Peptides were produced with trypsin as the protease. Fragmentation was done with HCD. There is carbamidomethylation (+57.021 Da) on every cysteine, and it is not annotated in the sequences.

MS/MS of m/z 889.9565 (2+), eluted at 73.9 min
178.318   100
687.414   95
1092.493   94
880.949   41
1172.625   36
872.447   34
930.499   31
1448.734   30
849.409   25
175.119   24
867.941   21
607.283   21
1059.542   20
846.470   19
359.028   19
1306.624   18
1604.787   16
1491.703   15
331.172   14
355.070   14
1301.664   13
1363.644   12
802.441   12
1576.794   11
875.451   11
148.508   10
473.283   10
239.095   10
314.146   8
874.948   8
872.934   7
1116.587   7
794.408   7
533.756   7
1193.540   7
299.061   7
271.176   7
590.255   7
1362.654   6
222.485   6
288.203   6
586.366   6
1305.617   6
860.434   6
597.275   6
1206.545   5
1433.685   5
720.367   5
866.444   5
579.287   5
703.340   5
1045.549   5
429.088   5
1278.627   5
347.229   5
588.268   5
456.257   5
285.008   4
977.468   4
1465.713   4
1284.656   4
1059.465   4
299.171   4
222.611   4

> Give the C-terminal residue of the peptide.
It is arginine (R).

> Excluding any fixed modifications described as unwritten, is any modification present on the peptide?
No modifications to list.

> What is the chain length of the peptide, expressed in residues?
15 residues long.

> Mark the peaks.
175.119	y1
271.176	y2-NH3
288.203	y2
299.171	internal LGQ
314.146	b3-NH3
331.172	b3
456.257	y4-NH3
473.283	y4
579.287	a5
586.366	y5
588.268	b10-H2O(2+)
590.255	b5-NH3
597.275	b10(2+)
607.283	b5
687.414	y6
703.340	b6-NH3
720.367	b6
794.408	y13-NH3(2+)
802.441	y7
849.409	b7
880.949	precursor-H2O(2+)
930.499	y8
977.468	b8
1059.542	y9
1092.493	b9
1172.625	y10
1193.540	b10
1278.627	a11
1301.664	y11
1306.624	b11
1363.644	b12
1448.734	y12
1491.703	b13
1576.794	a14
1604.787	b14

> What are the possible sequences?
SSRFELEQDTLGQIR - 0.99

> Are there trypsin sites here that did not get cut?
Number missed: 1, directly after R3.

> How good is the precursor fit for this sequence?
Using the theoretical m/z of 889.9552, one obtains an error of +1.4 ppm.

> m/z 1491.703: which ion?
m/z 1491.703, ion b13, the first 13 residues (SSRFELEQDTLGQ), charge 1+.

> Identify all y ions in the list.
y1, y2, y4, y5, y6, y7, y8, y9, y10, y11 and y12.